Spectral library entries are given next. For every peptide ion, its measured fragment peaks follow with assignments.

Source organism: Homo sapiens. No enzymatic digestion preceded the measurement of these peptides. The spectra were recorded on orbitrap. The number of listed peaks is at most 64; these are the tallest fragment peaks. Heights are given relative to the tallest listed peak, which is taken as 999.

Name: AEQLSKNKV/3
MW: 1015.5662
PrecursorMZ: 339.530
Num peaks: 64
72.081 354 imm. V
84.045 152 imm. E-18
84.082 169 imm. K-17
85.029 132
86.097 325 imm. L/I
95.050 59
101.072 79 imm. Q
102.056 312 imm. E
104.071 46
118.087 77 y1
120.081 50
122.082 65
127.039 97
129.103 398
143.071 48
145.050 41
147.077 137
155.082 142
166.086 112
173.093 402 a2
175.072 122
197.129 105
199.097 999
201.085 109 b2
201.107 55
212.103 47
214.155 44
216.135 90
226.119 85
240.099 198
243.145 77
246.182 52 y2
253.119 38
257.125 137
258.110 83
259.910 89
288.180 38 y5^2
308.160 38
309.107 74
322.102 53
325.188 38
344.722 41 y6^2
350.211 40
350.705 60
360.226 67 y3
391.724 62
414.734 92
441.248 75 b8-18^2
458.271 101 internal SKNK
473.274 58 y8^2
476.284 39
488.320 40 y4
515.320 568
558.326 43 y5-17
575.351 225 y5
681.404 126
682.377 47
688.438 141 y6
700.399 57
798.484 434 y7-18
799.473 192 y7-17
828.451 35
910.506 178
927.526 265 y8-18
Certainty: 99%

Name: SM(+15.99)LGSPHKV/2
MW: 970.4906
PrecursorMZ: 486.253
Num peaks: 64
70.066 84 imm. P
72.081 97 imm. V
84.045 73
84.082 131 imm. K-17
86.097 140 imm. L/I
101.072 68
102.056 136
110.072 103 imm. H
129.102 251
136.040 194
143.082 304
153.066 66
154.050 751
171.077 248 b2-64
200.038 178
201.087 127
212.103 70
213.087 48
218.049 166
218.361 38
227.103 40
229.155 42 y2-17
230.113 52
233.133 50
235.076 999 b2
235.116 145
240.098 83
241.081 82
246.182 254 y2
258.109 54
258.151 183
266.162 121
284.125 53
284.160 34 b3-64
312.119 121
348.160 80 b3
363.216 162 internal PHK
369.220 55 y7^2
371.239 115
379.173 69 internal GSPH
383.239 94 y3
416.226 83
418.241 62
428.203 208
436.725 39
440.176 74
468.733 33
477.738 434 p-17^2
480.294 323 y4
492.254 92
507.267 189
515.296 776
567.326 66 y5
606.336 112 y6-18
620.355 347
624.347 548 y6
626.323 43
644.331 83
715.373 220
719.422 41 y7-18
737.430 899 y7
790.424 241 b8-64
884.469 142 y8
907.506 318
Certainty: 99%

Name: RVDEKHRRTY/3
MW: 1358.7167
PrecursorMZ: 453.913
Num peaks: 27
129.103 16
136.076 10 imm. Y
371.205 62 b3
500.248 24 b4
628.344 10 b5
697.423 14
715.367 24 y5-17
747.391 10 b6-18
826.467 25
860.486 51 y6
972.506 17 y7-17
989.531 84 y7
1077.591 11
1095.614 50
1104.556 15 y8
1134.654 16
1137.612 15
1161.624 17 b9-17
1179.642 99
1196.663 382
1203.632 25 y9
1283.658 10
1300.678 71
1315.701 42
1325.677 33
1342.705 230
1359.726 999 p
Certainty: 99%